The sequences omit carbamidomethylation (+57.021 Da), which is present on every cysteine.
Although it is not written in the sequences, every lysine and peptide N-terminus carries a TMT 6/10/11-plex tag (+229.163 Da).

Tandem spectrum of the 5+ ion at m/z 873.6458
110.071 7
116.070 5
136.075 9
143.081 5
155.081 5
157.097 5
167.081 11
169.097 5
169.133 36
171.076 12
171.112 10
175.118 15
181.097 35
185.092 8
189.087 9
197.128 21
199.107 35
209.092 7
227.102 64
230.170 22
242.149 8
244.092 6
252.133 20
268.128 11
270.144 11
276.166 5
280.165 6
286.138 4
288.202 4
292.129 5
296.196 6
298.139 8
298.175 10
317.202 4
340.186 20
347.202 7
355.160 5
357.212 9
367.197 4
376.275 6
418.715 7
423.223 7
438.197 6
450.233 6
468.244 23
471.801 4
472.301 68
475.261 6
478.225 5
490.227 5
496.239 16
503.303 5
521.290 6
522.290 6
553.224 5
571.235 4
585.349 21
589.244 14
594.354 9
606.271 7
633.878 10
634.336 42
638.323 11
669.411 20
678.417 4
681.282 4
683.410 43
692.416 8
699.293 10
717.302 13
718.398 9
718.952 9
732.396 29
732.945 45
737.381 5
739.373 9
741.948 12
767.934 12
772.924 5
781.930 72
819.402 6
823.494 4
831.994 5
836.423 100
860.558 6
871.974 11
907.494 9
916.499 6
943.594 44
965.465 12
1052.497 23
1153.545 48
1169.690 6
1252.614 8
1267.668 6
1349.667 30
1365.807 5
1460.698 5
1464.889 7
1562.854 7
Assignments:
136.075  imm(Y)
157.097  int(PS-CO)
167.081  int(PS-H2O)
169.097  int(AP)
169.133  int(PV-CO)
171.076  int(ST-H2O)
171.112  int(PT-CO)
175.118  y1+
181.097  int(PT-H2O)
185.092  int(PS)
189.087  int(ST)
197.128  int(PV)
199.107  int(PT)
209.092  int(PE-H2O)
227.102  int(PE)
230.170  whole tag
242.149  int(LQ)
244.092  int(DQ)
252.133  int(PTA-H2O)
268.128  int(PST-H2O)
270.144  int(PTA)
276.166  y2+
280.165  int(VPT-H2O)
286.138  int(PST)
292.129  int(YQ)
296.196  int(PVV)
298.139  int(APE)
298.175  int(VPT)
317.202  b1+
340.186  int(PEL)
347.202  y3+
367.197  int(PTAP)
418.715  y7++
423.223  int(PEPV)
468.244  int(PELQ)
472.301  b5-H3PO4++
475.261  y4+
490.227  int(PTYQ)
496.239  int(PTAPE)
503.303  b3+
521.290  b5++
522.290  int(PEPVV)
585.349  b7-H3PO4++
589.244  int(PSTSTD)
633.878  b8-H3PO4++
634.336  b7++
638.323  y5+
683.410  b9-H3PO4++
732.396  b9++
732.945  b10-H3PO4++
739.373  y6+
772.924  b10-H2O++
781.930  b10++
819.402  y7-NH3+
831.994  b12-H3PO4++
836.423  y7+
860.558  b4+
871.974  b12-H2O++
907.494  b13-H2O++
916.499  b13++
943.594  b5-H3PO4+
965.465  y8+
1052.497  y9+
1153.545  y10+
1169.690  b7-H3PO4+
1252.614  y11+
1267.668  b7+
1349.667  y12+
1365.807  b9-H3PO4+
1460.698  y13-NH3+
1464.889  b10-H3PO4+
1562.854  b10+
Potential peptides:
1. SSVKT[Phospho]PEPVVPTAPELQPSTSTDQPVTSEPTYQATR, 0.98
Mods: phosphorylation on T5
Chemical formula: C181[13C]8H306N45[15N]2O68P
Calculated monoisotopic mass: 4363.1878 Da
Share of listed intensity explained: 86%
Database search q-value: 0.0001
From protein: Mediator of DNA damage checkpoint protein 1 (MDC1, Q14676)
Species: Homo sapiens
Observed mass: 4363.193 Da
Order not shown by the fragments: S2-V3, P6-E7, P8-V9, P11-A13, P14-Q24

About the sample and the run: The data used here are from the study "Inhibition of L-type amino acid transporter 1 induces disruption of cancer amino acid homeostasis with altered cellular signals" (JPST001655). Origin (species): Homo sapiens. Recorded for this sample: material: biliary tract cancer cells; strain: KKU-100; time: 15 min; extract: Fe(III)-IMAC phosphopeptide enrichment. Proteolysis was carried out with trypsin. Note that the instrument was Q Exactive.